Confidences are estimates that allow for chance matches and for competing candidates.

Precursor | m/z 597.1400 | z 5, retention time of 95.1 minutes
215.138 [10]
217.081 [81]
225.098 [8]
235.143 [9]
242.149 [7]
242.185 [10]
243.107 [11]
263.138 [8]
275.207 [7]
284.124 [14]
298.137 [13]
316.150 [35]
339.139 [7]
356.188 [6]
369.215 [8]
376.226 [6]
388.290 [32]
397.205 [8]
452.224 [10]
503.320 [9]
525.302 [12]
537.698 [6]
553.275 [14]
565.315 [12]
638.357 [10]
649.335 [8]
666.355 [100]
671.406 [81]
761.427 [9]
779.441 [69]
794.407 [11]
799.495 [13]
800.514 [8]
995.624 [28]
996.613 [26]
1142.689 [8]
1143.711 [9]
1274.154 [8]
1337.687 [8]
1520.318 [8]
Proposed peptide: TLSHNLLVSEVYNQLKFPVKPADLKK, probability 0.90
PTMs: none
Chemical formula: C138H225N35O38
Mass error: -3.8 ppm
Matched intensity: 84%
Protein: Cullin-4B (CUL4B, Q13620)
Location: 863-888
Order not shown by the fragments: T1-L2, S3-N5, V8-K16, P18-V19, P21-A22
Fragment annotation:
b2 215.138
int SE 217.081
int SH 225.098
int VY-CO 235.143
int QL 242.149
int LK 242.185
int NQ 243.107
int VY 263.138
y2 275.207
int PAD 284.124
int VSE-H2O 298.137
int VSE 316.150
int SHN 339.139
y3 388.290
int PADL 397.205
int LSHN 452.224
y4 503.320
int PADLK 525.302
b5 553.275
a6 638.357
b6-NH3 649.335
b6 666.355
y6 671.406
b7-H2O 761.427
b7 779.441
y7 799.495
y9 995.624
y10 1142.689

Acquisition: The sample originates from Homo sapiens. Sample details: material: cultured cells; fraction: HILIC fraction 14. The digest was prepared with trypsin. Fragmentation type: HCD.